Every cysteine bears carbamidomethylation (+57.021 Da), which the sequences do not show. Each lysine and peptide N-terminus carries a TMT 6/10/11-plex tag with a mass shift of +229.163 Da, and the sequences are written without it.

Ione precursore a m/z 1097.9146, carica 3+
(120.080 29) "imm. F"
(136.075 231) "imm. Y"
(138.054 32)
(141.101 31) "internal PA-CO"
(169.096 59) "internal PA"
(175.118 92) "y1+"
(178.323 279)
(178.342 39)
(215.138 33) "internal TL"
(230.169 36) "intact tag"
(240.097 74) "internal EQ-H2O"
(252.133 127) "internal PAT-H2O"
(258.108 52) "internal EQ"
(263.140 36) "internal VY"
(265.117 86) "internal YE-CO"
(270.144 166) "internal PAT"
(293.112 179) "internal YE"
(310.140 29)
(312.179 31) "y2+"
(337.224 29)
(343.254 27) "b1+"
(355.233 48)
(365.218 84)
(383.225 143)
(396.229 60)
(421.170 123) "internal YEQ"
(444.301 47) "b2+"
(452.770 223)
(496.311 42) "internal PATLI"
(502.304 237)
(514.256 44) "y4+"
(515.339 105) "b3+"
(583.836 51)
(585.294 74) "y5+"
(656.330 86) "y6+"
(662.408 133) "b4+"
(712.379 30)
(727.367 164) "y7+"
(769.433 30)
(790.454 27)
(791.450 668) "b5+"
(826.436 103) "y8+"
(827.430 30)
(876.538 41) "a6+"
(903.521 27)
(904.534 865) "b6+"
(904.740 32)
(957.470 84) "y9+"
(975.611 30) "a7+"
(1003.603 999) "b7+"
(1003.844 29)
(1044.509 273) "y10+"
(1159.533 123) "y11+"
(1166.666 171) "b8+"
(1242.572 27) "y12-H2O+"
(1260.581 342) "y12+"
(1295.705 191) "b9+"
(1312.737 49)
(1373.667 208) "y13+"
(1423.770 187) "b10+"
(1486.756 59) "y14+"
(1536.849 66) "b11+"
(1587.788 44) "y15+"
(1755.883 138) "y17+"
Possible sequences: {"LTAFELVYEQIPATLITDSMVAAAMAHR": "confident, 99%"}
Share of listed intensity explained: 82%; Cleavages seen: 25 of 27; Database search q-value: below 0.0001; Taxon: Homo sapiens

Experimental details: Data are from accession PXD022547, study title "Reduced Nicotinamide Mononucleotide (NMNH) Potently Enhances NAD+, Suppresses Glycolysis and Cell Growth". Organism(s): Homo sapiens. Recorded for this sample: material: cultured cells. The digesting enzyme was trypsin. Fragment spectra were generated by HCD and measured on Orbitrap Fusion Lumos.